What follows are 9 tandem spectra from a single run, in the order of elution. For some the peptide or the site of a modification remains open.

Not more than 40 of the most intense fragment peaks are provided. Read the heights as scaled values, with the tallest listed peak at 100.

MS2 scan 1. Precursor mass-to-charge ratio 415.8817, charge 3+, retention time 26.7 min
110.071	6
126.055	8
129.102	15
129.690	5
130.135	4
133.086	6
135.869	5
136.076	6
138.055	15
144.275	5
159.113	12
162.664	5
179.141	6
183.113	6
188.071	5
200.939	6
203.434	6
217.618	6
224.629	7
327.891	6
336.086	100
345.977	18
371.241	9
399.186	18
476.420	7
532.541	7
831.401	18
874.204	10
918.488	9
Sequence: unassigned

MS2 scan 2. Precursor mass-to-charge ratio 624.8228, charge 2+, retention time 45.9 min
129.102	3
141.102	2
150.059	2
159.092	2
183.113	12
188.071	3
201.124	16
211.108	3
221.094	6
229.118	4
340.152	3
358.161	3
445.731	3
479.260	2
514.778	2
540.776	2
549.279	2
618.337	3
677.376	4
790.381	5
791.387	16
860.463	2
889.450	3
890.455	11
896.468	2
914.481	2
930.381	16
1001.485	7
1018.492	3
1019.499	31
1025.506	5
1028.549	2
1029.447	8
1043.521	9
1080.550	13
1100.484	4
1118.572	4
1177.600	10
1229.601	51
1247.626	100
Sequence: unidentified
Several fragments fit a peptide of similar m/z: EVEVGDRKEW, charge 2, m/z 623.81; its peaks: b2 229.118, b3 358.161, y4 618.337, y6 790.381, y7 889.450, y8 1018.492

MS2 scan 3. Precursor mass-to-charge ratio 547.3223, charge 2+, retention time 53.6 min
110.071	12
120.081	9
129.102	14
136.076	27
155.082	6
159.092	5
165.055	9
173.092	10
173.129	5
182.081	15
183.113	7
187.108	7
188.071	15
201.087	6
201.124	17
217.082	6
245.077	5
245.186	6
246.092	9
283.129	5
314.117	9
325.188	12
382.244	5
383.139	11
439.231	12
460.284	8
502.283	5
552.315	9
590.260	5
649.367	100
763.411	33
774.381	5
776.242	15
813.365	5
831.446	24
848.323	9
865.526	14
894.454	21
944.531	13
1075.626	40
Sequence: EVKQNIHLI (more likely than not, 75%)
Peak annotations:
110.071: imm H
201.124: a2
245.186: y2
382.244: y3
831.446: b7-H2O
865.526: y7
944.531: b8-H2O
Likely interfering peptide: EAMNPIRTY, charge 2, m/z 547.77; its peaks: y1 182.081, b2 201.087, y2 283.129, y3 439.231, y4 552.315, y5 649.367, y6 763.411, y7 894.454

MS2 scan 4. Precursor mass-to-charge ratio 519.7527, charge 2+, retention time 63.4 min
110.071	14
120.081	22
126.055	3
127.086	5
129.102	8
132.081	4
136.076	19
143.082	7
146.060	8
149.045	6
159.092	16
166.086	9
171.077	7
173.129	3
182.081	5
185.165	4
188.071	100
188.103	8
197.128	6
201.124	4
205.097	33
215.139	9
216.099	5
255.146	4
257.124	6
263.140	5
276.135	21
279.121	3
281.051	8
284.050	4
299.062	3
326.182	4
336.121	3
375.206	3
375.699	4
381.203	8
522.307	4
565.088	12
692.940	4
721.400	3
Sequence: unassigned

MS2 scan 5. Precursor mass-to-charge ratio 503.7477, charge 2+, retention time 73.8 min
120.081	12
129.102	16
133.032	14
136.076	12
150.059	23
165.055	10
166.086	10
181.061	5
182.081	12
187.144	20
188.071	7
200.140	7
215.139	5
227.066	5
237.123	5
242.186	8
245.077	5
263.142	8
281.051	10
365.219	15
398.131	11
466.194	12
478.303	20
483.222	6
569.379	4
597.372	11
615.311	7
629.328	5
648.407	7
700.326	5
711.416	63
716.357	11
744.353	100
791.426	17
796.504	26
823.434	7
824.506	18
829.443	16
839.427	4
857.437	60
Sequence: EDLRTELM (about even, 45%); alternatively DERITELM (less likely, 35%)
Different peptides fit this precursor.
Peak annotations for the first candidate:
150.059: y1
227.066: b2-H2O
245.077: b2
263.142: y2
615.311: b5
716.357: a6
744.353: b6
829.443: a7
839.427: b7-H2O
857.437: b7

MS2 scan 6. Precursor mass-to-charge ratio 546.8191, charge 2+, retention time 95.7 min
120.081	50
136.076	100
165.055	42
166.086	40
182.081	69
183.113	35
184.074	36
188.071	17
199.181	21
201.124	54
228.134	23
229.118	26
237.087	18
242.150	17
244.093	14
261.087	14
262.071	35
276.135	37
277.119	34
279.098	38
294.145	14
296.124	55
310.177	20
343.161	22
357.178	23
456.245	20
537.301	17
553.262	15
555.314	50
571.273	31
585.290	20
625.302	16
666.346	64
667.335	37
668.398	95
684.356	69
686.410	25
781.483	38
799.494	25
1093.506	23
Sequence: ETTKLILQF (highly likely, 90%)
Calculated mass: 1091.6227 Da | Backbone bonds with an ion: 3 of 8
Peak annotations:
120.081: imm F
166.086: y1
276.135: y2-H2O
277.119: y2-NH3
294.145: y2
555.314: b5-H2O
668.398: b6-H2O
686.410: b6
781.483: b7-H2O
799.494: b7

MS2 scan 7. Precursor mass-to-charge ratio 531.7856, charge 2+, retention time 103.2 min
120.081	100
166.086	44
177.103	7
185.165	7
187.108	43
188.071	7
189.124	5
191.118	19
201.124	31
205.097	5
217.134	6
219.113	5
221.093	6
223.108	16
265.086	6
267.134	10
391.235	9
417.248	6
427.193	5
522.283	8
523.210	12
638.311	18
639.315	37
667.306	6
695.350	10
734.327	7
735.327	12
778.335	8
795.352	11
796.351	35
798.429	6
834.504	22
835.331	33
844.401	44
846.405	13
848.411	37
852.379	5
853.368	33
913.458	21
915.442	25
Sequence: no reliable match

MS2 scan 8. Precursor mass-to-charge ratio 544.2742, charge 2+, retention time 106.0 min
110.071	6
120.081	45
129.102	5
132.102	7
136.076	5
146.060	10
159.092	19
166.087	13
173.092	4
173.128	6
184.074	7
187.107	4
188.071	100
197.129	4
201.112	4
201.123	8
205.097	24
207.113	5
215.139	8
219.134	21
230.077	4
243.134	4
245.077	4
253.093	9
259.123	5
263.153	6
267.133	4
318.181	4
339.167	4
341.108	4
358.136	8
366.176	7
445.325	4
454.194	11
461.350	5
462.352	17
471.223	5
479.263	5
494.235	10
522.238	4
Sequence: not identified

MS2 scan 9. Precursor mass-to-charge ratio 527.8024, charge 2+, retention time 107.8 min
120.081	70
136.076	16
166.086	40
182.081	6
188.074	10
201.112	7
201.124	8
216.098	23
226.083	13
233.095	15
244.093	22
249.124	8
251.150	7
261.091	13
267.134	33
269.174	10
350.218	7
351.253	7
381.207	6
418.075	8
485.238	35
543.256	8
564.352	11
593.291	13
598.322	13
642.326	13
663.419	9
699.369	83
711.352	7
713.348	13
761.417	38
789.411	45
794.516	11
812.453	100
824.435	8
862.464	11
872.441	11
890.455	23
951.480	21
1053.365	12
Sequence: METLVHLVL (highly likely, 90%)
Calculated mass: 1053.5893 Da | Backbone bonds with an ion: 3 of 8
Peak annotations:
233.095: a2
261.091: b2
711.352: b6
794.516: y7
824.435: b7

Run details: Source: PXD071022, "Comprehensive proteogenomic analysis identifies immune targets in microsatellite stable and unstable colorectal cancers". The sample derives from Homo sapiens. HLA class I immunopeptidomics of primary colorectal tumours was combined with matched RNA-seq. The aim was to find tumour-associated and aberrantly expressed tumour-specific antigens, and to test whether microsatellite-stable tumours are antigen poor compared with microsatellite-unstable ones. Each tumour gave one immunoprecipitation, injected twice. Sample conditions: material: primary tumor tissue (large intestine); clinical group: colorectal adenocarcinoma; extract: HLA class I peptides (W6/32 immunoprecipitation). The workflow contained no protease digestion step. The instrument was Orbitrap Ascend.